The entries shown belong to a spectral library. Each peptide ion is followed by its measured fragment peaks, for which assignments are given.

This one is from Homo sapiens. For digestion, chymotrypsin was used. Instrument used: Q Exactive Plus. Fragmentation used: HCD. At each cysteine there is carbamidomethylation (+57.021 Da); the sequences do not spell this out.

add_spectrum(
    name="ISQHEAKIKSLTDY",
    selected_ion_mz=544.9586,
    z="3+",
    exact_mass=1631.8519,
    peaks=[
    (101.072, 16.31, "immonium Q"),
    (102.055, 4.14, "immonium E"),
    (110.072, 31.27, "immonium H"),
    (115.087, 5.62),
    (119.050, 5.47),
    (120.081, 17.07),
    (129.066, 4.35),
    (129.103, 100.00),
    (129.112, 4.03),
    (130.050, 4.97),
    (136.076, 85.01, "immonium Y"),
    (143.082, 3.86),
    (147.077, 7.82),
    (159.092, 3.93),
    (165.055, 46.41),
    (166.086, 6.96),
    (173.129, 33.62, "a2"),
    (182.081, 89.55, "y1"),
    (188.071, 4.45),
    (189.088, 4.57, "int(TD-CO)"),
    (199.071, 4.94, "int(TD-H2O)"),
    (200.140, 6.54, "int(AK)"),
    (201.124, 18.95, "b2"),
    (210.026, 12.16),
    (216.099, 6.98, "int(SQ)"),
    (217.082, 11.69, "int(TD)"),
    (240.134, 7.48),
    (242.187, 4.35, "int(KI)"),
    (249.099, 7.75, "int(HE-H2O)"),
    (251.102, 10.49),
    (260.197, 3.78),
    (263.140, 4.69),
    (267.109, 7.40, "int(HE)"),
    (279.098, 6.94, "y2-H2O"),
    (297.109, 26.05, "y2"),
    (311.172, 4.79, "b3-H2O"),
    (353.155, 9.25, "int(SQH)"),
    (385.219, 4.33),
    (398.158, 3.97, "y3"),
    (417.195, 4.35, "int(SLTD)"),
    (438.248, 6.50, "a4"),
    (466.238, 6.77, "b4"),
    (470.236, 4.49),
    (482.198, 10.03, "int(SQHE)"),
    (484.599, 8.21),
    (504.797, 7.62),
    (518.298, 5.75, "b9++"),
    (526.285, 3.77),
    (538.951, 6.30, "p-H2O+++"),
    (553.231, 7.56),
    (553.304, 5.21, "b10-NH3++"),
    (560.315, 8.47),
    (561.819, 10.33, "b10++"),
    (562.310, 15.62),
    (577.294, 6.61),
    (595.283, 11.47, "b5"),
    (603.332, 5.88),
    (612.332, 12.82),
    (612.844, 9.19),
    (617.333, 8.19),
    (617.833, 9.85),
    (618.343, 8.26),
    (620.317, 4.74),
    (637.308, 5.19),
    (643.335, 4.75),
    (643.830, 4.98, "y11-H2O++"),
    (652.846, 25.85, "y11++"),
    (658.371, 4.56),
    (659.878, 5.99, "b12-H2O++"),
    (660.850, 11.30),
    (666.318, 9.09, "b6"),
    (668.884, 8.61, "b12++"),
    (669.855, 29.30),
    (675.358, 3.85),
    (678.855, 6.89),
    (680.317, 3.83),
    (680.819, 11.39),
    (682.337, 4.70),
    (707.869, 7.41, "y12-H2O++"),
    (708.367, 15.19, "y6-H2O"),
    (717.400, 8.97, "b13-H2O++"),
    (726.389, 32.81, "b13++"),
    (727.382, 5.11),
    (733.864, 5.84),
    (737.370, 6.37),
    (751.390, 9.94, "y13-H2O++"),
    (760.392, 60.11, "y13++"),
    (786.456, 5.34),
    (793.456, 4.92),
    (794.425, 9.54, "b7"),
    (829.467, 3.91),
    (839.449, 8.00, "y7"),
    (857.504, 5.36),
    (889.484, 4.45, "b8-H2O"),
    (907.493, 6.30, "b8"),
    (968.537, 3.78),
    (986.548, 8.07),
    (1038.586, 8.45, "y9"),
    (1123.620, 7.43),
    (1167.615, 4.79, "y10")
]
)
Probability: 99%

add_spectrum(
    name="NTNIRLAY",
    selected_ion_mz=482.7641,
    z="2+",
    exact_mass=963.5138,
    peaks=[
    (101.071, 5.36),
    (104.053, 12.51),
    (110.072, 21.50),
    (115.087, 3.90),
    (120.081, 43.92),
    (126.055, 4.89),
    (129.066, 11.07),
    (129.102, 39.09),
    (132.102, 4.39),
    (133.060, 3.89),
    (136.076, 48.90, "immonium Y"),
    (141.102, 5.95),
    (143.081, 21.09),
    (143.118, 8.95),
    (150.058, 4.82),
    (155.045, 4.14),
    (156.077, 3.82),
    (157.133, 4.98, "int(LA-CO)"),
    (159.112, 4.28),
    (165.054, 28.42),
    (166.086, 28.61),
    (170.092, 4.24),
    (171.076, 25.20),
    (173.129, 8.34),
    (175.090, 11.80),
    (181.061, 4.08),
    (182.081, 68.07, "y1"),
    (185.129, 5.82, "int(LA)"),
    (188.103, 43.33, "a2"),
    (198.087, 8.38, "b2-H2O"),
    (199.072, 5.71, "b2-NH3"),
    (199.108, 5.27),
    (200.139, 5.54, "int(NI-CO)"),
    (201.123, 4.75),
    (210.025, 6.11),
    (216.098, 38.77, "b2"),
    (227.102, 11.35),
    (228.134, 4.00, "int(NI)"),
    (237.122, 8.81),
    (253.118, 14.53, "y2"),
    (263.139, 6.05),
    (277.176, 4.17),
    (300.166, 5.41, "b5++"),
    (340.186, 5.86),
    (350.238, 7.29),
    (367.207, 4.14),
    (369.718, 5.18),
    (383.222, 4.16, "b7-H2O++"),
    (383.715, 4.27, "b7-NH3++"),
    (384.237, 5.34, "int(NIR)"),
    (385.760, 4.45),
    (387.270, 5.90),
    (443.228, 4.16, "b4"),
    (444.219, 3.85),
    (451.248, 27.17),
    (455.310, 4.51),
    (473.761, 7.71, "p-H2O++"),
    (474.254, 6.45, "p-NH3++"),
    (495.265, 3.77),
    (505.274, 4.10, "y4-NH3"),
    (515.295, 5.42),
    (522.303, 33.74, "y4"),
    (543.290, 8.84),
    (549.275, 8.70),
    (568.352, 4.26),
    (574.308, 3.94),
    (582.296, 6.60, "b5-NH3"),
    (599.324, 12.48, "b5"),
    (608.349, 3.84),
    (614.379, 4.53),
    (622.838, 6.54),
    (635.389, 42.38, "y5"),
    (645.373, 5.74),
    (667.396, 4.06),
    (669.405, 4.75),
    (677.376, 8.96),
    (679.390, 6.10),
    (684.413, 6.63, "a6"),
    (685.418, 8.20),
    (699.468, 7.40),
    (705.361, 3.98),
    (707.380, 4.94),
    (712.411, 8.09, "b6"),
    (727.471, 8.23),
    (732.403, 7.56, "y6-NH3"),
    (749.430, 100.00, "y6"),
    (755.454, 8.53, "a7"),
    (764.419, 4.26),
    (766.427, 5.85, "b7-NH3"),
    (770.509, 5.40),
    (783.447, 12.16, "b7"),
    (784.438, 4.25),
    (792.393, 6.59),
    (798.504, 8.93),
    (805.369, 8.95),
    (816.427, 5.23),
    (843.430, 3.96),
    (850.478, 13.83, "y7"),
    (860.460, 43.26),
    (905.487, 5.22)
]
)
Probability: 99%

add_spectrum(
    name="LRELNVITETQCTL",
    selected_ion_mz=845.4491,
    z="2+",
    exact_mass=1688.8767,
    peaks=[
    (101.071, 20.79, "immonium Q"),
    (102.055, 19.17, "immonium E"),
    (104.053, 8.54),
    (110.072, 21.56),
    (115.087, 18.29),
    (119.082, 9.37),
    (120.081, 40.73),
    (129.066, 10.80),
    (129.102, 100.00),
    (132.102, 10.27, "y1"),
    (133.043, 26.40, "immonium C(cam)"),
    (136.076, 41.66),
    (143.082, 15.62),
    (155.082, 10.64),
    (159.077, 12.45),
    (159.092, 8.99),
    (165.055, 7.57),
    (166.086, 16.87),
    (169.097, 9.24),
    (171.077, 14.19),
    (173.129, 9.63),
    (178.054, 7.24),
    (182.081, 18.79),
    (183.149, 22.12),
    (187.072, 7.21),
    (187.145, 10.73),
    (197.129, 9.34),
    (201.124, 10.71),
    (205.098, 7.83),
    (210.025, 17.86),
    (211.145, 7.65),
    (212.104, 9.22),
    (213.087, 8.77),
    (215.138, 23.67, "y2-H2O"),
    (216.098, 28.87),
    (226.119, 9.32),
    (227.103, 7.81),
    (228.135, 7.96),
    (229.154, 50.97),
    (230.114, 18.80),
    (231.098, 13.92),
    (233.149, 29.00, "y2"),
    (234.091, 9.20),
    (240.135, 9.56),
    (243.134, 8.12),
    (262.086, 26.78),
    (263.139, 24.07),
    (284.125, 10.97),
    (284.162, 11.79),
    (299.135, 9.94),
    (312.193, 8.39),
    (314.135, 13.40),
    (326.176, 7.31),
    (329.183, 9.75),
    (341.146, 7.78),
    (375.171, 10.02, "y3-H2O"),
    (390.144, 10.46, "int(TQC)"),
    (393.180, 33.11, "y3"),
    (400.258, 7.42),
    (503.230, 8.48, "y4-H2O"),
    (564.803, 13.92),
    (576.327, 7.67, "b10-H2O++"),
    (585.334, 10.32, "b10++"),
    (617.295, 7.44),
    (620.238, 9.14),
    (622.295, 10.09, "y5"),
    (626.362, 13.62, "b5"),
    (649.273, 8.39),
    (697.442, 11.38, "a6"),
    (725.433, 34.91, "b6"),
    (729.373, 13.21, "b12++"),
    (752.867, 10.47),
    (800.441, 12.44),
    (801.452, 16.95),
    (802.450, 18.18),
    (810.517, 21.87, "a7"),
    (817.449, 11.71),
    (838.515, 84.12, "b7"),
    (916.474, 10.21),
    (922.365, 17.38),
    (939.570, 26.99, "b8"),
    (940.562, 9.65),
    (971.449, 9.70),
    (1035.456, 10.53),
    (1068.606, 44.33, "b9"),
    (1069.587, 12.21),
    (1100.474, 10.76),
    (1122.489, 12.78),
    (1152.985, 9.21),
    (1153.494, 14.78),
    (1169.668, 23.16, "b10"),
    (1170.640, 10.83),
    (1193.517, 9.04),
    (1269.700, 15.15),
    (1294.573, 18.90),
    (1297.719, 49.11, "b11"),
    (1360.646, 7.85),
    (1425.599, 7.68),
    (1426.610, 7.88),
    (1429.751, 7.28)
]
)
Probability: 99%

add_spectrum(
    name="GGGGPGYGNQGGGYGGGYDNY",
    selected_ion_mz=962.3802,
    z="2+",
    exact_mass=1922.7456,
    peaks=[
    (119.049, 4.78),
    (127.050, 4.44),
    (136.076, 100.00, "immonium Y"),
    (155.081, 3.43, "int(GP)"),
    (172.072, 5.39, "b3"),
    (172.108, 14.11),
    (182.081, 8.69, "y1"),
    (184.071, 4.10),
    (193.097, 8.09, "int(GY-CO)"),
    (201.098, 5.85, "a4"),
    (212.066, 3.40),
    (221.092, 6.84, "int(GY)"),
    (229.093, 8.81, "b4"),
    (229.128, 3.31),
    (230.077, 18.16, "int(DN)"),
    (233.091, 4.35),
    (237.087, 5.61),
    (250.118, 5.27),
    (251.101, 3.37),
    (261.086, 3.75),
    (262.070, 9.57),
    (278.113, 8.34, "y2-H2O"),
    (279.097, 22.72, "y2-NH3"),
    (296.124, 21.06, "y2"),
    (307.139, 9.11),
    (326.145, 5.29, "b5"),
    (330.108, 5.24),
    (335.134, 7.09, "int(YGN)"),
    (336.116, 6.54, "int(GYD)"),
    (347.134, 5.83),
    (348.118, 11.98),
    (365.156, 9.39, "b6-H2O"),
    (376.114, 6.39),
    (383.167, 13.39, "b6"),
    (393.140, 13.70, "y3-H2O"),
    (394.123, 13.06, "y3-NH3"),
    (404.151, 5.91),
    (411.150, 7.25, "y3"),
    (422.169, 3.63),
    (432.142, 4.84),
    (450.161, 14.33, "int(GYDN)"),
    (451.149, 5.29),
    (489.211, 9.97, "int(PGYGN)"),
    (500.226, 3.31),
    (501.214, 5.60),
    (507.180, 3.52),
    (508.169, 4.03),
    (510.207, 3.56),
    (511.186, 4.06),
    (518.236, 17.33, "a7"),
    (519.171, 3.34),
    (528.220, 35.82, "b7-H2O"),
    (546.231, 20.14, "b7"),
    (547.162, 5.78),
    (564.202, 5.72),
    (565.189, 7.09),
    (568.204, 4.10),
    (585.241, 9.63, "b8-H2O"),
    (586.233, 3.78),
    (603.252, 6.07, "b8"),
    (613.226, 4.20, "y5-H2O"),
    (614.214, 4.17, "y5-NH3"),
    (617.244, 8.04),
    (670.249, 4.54, "y6-H2O"),
    (671.232, 3.79, "y6-NH3"),
    (674.273, 4.51),
    (682.251, 6.61),
    (699.282, 7.50, "b9-H2O"),
    (700.268, 7.35, "b9-NH3"),
    (710.242, 5.76),
    (717.295, 5.39, "b9"),
    (727.266, 7.52, "y7-H2O"),
    (728.254, 10.82, "y7-NH3"),
    (731.300, 3.92),
    (745.277, 8.78, "y7"),
    (784.291, 5.94),
    (788.311, 3.96),
    (810.316, 5.49),
    (811.308, 3.32),
    (827.340, 8.23, "b10-H2O"),
    (828.328, 11.90, "b10-NH3"),
    (845.352, 9.75, "b10"),
    (885.350, 5.96, "b11-NH3"),
    (902.369, 3.92, "b11"),
    (908.339, 3.97, "y8"),
    (941.381, 3.33, "b12-H2O"),
    (942.372, 4.06, "b12-NH3"),
    (951.379, 3.79),
    (998.404, 4.18, "b13-H2O"),
    (999.393, 4.39, "b13-NH3"),
    (1016.414, 4.70, "b13"),
    (1079.406, 5.03, "y11"),
    (1144.440, 5.12),
    (1161.468, 7.04, "b14-H2O"),
    (1162.460, 10.72, "b14-NH3"),
    (1179.479, 7.24, "b14"),
    (1218.490, 3.41, "b15-H2O"),
    (1219.486, 4.91, "b15-H2O isotope"),
    (1333.527, 4.50, "b17-NH3"),
    (1350.542, 3.87, "b17")
]
)
Probability: 99%

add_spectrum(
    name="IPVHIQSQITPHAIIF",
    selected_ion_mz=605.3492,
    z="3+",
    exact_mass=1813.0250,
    peaks=[
    (101.071, 10.17, "immonium Q"),
    (102.055, 6.62),
    (104.053, 5.23),
    (110.072, 20.13, "immonium H"),
    (120.081, 100.00, "immonium F"),
    (129.102, 32.96),
    (132.102, 7.20),
    (136.076, 9.89),
    (143.118, 3.66),
    (157.134, 6.72, "int(AI-CO)"),
    (165.055, 4.25),
    (166.086, 76.42, "y1"),
    (169.097, 4.00),
    (169.134, 14.75, "int(PV-CO)"),
    (173.129, 3.49),
    (182.081, 9.76),
    (183.149, 7.39, "a2"),
    (185.129, 4.14, "int(AI)"),
    (187.108, 5.43),
    (197.128, 16.10, "int(PV)"),
    (199.180, 12.82, "int(II-CO)"),
    (201.123, 9.26),
    (205.097, 4.29),
    (207.126, 8.30, "int(PH-CO)"),
    (209.104, 5.16, "int(HA)"),
    (210.026, 6.48),
    (211.144, 6.79, "b2"),
    (215.103, 7.07),
    (215.139, 4.52, "int(IT)"),
    (216.099, 4.49, "int(QS)"),
    (227.175, 12.43, "int(II)"),
    (228.134, 5.71),
    (229.154, 9.66),
    (230.114, 4.13),
    (235.120, 19.04, "int(PH)"),
    (243.135, 3.96),
    (251.151, 4.81, "int(HI)"),
    (263.140, 3.75),
    (279.171, 12.31, "y2"),
    (306.156, 11.52, "int(PHA)"),
    (322.187, 5.60, "int(HAI)"),
    (328.223, 7.78),
    (334.187, 9.17, "int(PVH)"),
    (342.202, 25.63),
    (344.711, 3.64, "b6++"),
    (379.214, 3.40),
    (396.742, 4.77),
    (407.207, 4.38, "int(TPHA)"),
    (410.240, 3.49),
    (413.278, 7.33),
    (419.235, 11.04),
    (435.138, 7.69),
    (437.238, 5.87),
    (438.261, 3.90),
    (447.273, 10.69, "b4"),
    (451.255, 9.37),
    (469.259, 5.86),
    (474.933, 6.89),
    (475.266, 6.98),
    (520.222, 3.84),
    (520.288, 7.86),
    (532.319, 6.46),
    (557.292, 5.18),
    (560.358, 7.27, "b5"),
    (567.312, 11.18),
    (575.332, 7.81, "int(PVHIQ)"),
    (600.343, 3.92),
    (613.833, 4.39),
    (619.839, 15.33),
    (630.347, 4.28),
    (633.371, 6.68),
    (646.357, 4.79),
    (646.846, 4.81),
    (655.353, 24.68),
    (662.377, 9.85),
    (664.367, 26.51),
    (676.378, 31.91, "b12++"),
    (688.409, 4.21, "b6"),
    (689.393, 3.64),
    (697.400, 6.72, "y6"),
    (697.902, 10.55),
    (698.406, 11.66),
    (698.896, 3.66),
    (702.886, 5.94, "b13-H2O++"),
    (703.387, 6.11, "b13-NH3++"),
    (704.438, 5.16),
    (711.896, 52.10, "b13++"),
    (754.435, 6.76),
    (768.438, 20.54, "b14++"),
    (775.442, 3.74, "b7"),
    (790.416, 6.53),
    (798.452, 4.77, "y7"),
    (879.901, 4.14),
    (880.390, 3.69),
    (882.352, 3.39),
    (903.507, 13.39, "b8"),
    (1004.554, 5.53),
    (1016.595, 5.70, "b9"),
    (1099.617, 4.21, "b10-H2O"),
    (1117.639, 9.84, "b10")
]
)
Probability: 99%